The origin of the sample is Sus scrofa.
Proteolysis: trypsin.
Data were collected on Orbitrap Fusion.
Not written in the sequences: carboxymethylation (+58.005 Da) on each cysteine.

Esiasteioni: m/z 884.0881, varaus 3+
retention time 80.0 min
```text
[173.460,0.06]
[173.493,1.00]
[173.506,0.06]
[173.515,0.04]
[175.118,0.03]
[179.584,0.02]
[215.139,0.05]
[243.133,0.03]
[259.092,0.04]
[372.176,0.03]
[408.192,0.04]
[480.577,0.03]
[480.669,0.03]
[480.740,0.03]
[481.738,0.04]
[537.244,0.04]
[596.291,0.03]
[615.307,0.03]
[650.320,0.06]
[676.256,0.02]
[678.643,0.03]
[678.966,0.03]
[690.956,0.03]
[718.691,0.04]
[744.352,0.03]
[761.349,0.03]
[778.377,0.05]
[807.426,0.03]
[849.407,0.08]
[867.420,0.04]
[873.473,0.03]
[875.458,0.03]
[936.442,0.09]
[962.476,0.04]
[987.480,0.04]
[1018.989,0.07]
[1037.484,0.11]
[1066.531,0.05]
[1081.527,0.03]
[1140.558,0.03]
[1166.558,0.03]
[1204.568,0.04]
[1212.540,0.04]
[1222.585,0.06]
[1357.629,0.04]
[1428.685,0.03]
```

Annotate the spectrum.
408.192: y3
537.244: y4
650.320: y5
778.377: y6
849.407: y7
936.442: y8
1037.484: y9
1222.585: y12
1018.989: y19^2
1204.568: y22^2
243.133: b2
372.176: b3
1357.629: b11
1428.685: b12
761.349: y6-NH3
1066.531: y20-H2O^2
596.291: b5-H2O
215.139: a2

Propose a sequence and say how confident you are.
ELEEISERLEEAGGATSAQIEM[Oxidation]NK - 99%

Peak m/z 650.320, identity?
At m/z 650.320 the ion is y5, which denotes the last 5 residues (IEMNK), charge 1+.